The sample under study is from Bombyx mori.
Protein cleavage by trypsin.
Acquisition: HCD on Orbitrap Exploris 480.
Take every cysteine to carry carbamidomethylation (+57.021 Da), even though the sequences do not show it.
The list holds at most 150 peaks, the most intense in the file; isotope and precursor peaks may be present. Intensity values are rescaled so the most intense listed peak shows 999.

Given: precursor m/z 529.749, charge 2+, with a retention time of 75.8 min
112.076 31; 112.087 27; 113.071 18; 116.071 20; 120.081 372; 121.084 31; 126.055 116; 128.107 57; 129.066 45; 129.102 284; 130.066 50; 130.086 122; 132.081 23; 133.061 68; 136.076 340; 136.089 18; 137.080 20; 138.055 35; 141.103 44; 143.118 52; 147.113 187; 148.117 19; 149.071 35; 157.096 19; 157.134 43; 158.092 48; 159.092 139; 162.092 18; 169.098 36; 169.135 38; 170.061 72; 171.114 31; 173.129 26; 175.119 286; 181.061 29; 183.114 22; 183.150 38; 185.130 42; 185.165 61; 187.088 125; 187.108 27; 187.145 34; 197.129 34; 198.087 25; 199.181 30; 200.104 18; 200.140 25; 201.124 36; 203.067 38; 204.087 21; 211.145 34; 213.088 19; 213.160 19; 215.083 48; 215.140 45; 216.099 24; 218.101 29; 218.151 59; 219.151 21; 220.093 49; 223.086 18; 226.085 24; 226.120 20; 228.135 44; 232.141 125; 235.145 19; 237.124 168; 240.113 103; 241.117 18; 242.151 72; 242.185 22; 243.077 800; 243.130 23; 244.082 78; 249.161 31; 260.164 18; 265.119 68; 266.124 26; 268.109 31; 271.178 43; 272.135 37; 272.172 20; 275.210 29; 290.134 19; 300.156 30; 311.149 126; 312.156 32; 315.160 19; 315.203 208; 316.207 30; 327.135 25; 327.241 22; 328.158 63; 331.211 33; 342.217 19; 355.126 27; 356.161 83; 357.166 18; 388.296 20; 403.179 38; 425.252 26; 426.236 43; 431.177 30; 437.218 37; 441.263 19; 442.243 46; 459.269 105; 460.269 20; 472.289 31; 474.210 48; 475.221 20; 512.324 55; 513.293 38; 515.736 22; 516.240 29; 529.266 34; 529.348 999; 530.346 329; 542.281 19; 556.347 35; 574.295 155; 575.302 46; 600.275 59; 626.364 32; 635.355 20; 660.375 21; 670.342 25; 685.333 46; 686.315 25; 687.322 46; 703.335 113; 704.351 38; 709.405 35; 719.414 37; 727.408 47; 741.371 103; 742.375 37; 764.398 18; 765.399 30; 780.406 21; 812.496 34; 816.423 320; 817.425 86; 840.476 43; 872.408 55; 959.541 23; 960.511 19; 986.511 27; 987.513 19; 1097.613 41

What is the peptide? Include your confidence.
{"WMAQFYGR": 0.98}

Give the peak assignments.
- 120.081: immonium F
- 136.076: immonium Y
- 175.119: y1
- 159.092: immonium W
- 232.141: y2
- 741.371: y6
- 872.408: y7
- 158.092: y1-NH3
- 742.375: y6 13C
- 121.084: immonium F 13C
- 112.087: immonium R-NH3
- 137.080: immonium Y 13C
- 290.134: a2

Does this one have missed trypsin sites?
None present.

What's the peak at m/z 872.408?
m/z 872.408: y7, the last 7 residues (MAQFYGR), charge 1+.

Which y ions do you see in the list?
y1, y2, y6 and y7.